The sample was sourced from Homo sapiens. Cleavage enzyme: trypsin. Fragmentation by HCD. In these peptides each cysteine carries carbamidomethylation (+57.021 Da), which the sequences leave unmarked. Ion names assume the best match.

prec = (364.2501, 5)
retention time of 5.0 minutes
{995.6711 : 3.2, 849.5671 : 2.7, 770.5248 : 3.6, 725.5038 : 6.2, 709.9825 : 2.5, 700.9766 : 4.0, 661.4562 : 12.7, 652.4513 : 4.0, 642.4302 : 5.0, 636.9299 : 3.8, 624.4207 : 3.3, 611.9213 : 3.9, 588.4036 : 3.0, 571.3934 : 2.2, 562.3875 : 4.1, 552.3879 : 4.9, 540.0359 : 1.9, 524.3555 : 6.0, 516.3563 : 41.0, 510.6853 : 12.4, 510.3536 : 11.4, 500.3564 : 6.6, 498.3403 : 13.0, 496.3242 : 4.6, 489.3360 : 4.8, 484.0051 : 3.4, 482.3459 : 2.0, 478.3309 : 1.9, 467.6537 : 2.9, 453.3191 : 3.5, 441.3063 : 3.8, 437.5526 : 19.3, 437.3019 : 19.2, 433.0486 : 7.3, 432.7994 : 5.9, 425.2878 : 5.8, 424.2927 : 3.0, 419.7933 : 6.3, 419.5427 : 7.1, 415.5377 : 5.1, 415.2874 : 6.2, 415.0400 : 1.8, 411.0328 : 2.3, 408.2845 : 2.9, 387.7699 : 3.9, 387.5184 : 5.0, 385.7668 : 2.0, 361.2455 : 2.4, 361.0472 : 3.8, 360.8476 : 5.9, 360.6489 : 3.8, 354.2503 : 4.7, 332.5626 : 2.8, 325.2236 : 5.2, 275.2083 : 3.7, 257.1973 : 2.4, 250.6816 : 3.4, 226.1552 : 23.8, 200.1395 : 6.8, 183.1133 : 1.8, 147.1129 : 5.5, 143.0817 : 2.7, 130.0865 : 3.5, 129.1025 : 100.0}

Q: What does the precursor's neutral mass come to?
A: Result 1816.214 Da; calc: (m/z − 1.00728) × 5.

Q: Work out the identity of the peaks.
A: {"147.1129": "y1", "275.2083": "y2", "500.3564": "y4", "250.6816": "y4^2", "571.3934": "y5", "642.4302": "y6", "770.5248": "y7", "385.7668": "y7^2", "995.6711": "y9", "498.3403": "y9^2", "332.5626": "y9^3", "562.3875": "y10^2", "611.9213": "y11^2", "408.2845": "y11^3", "661.4562": "y12^2", "441.3063": "y12^3", "725.5038": "y13^2", "484.0051": "y13^3", "516.3563": "y14^3", "143.0817": "b2", "496.3242": "b5", "524.3555": "b10^2", "588.4036": "b11^2", "129.1025": "y1-H2O", "130.0865": "y1-NH3", "257.1973": "y2-H2O", "482.3459": "y4-H2O", "360.6489": "prec-H2O^5", "360.8476": "prec-NH3^5", "325.2236": "PKV internal", "354.2503": "KPK internal", "424.2927": "PKVV internal", "425.2878": "AKPK internal", "453.3191": "KPKV internal", "552.3879": "PKVVK internal", "361.0472": "prec-NH3^5 13C", "361.2455": "prec-NH3^5 13C2"}

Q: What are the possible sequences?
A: AAKPKVVKPKKAAPKKK
Est. probability: 0.99
Lower-ranked matches: none

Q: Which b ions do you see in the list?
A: b2, b5, b10 and b11.

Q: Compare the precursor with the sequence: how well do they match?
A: Compared with the calculated m/z (364.2500), the error amounts to +0.2 ppm.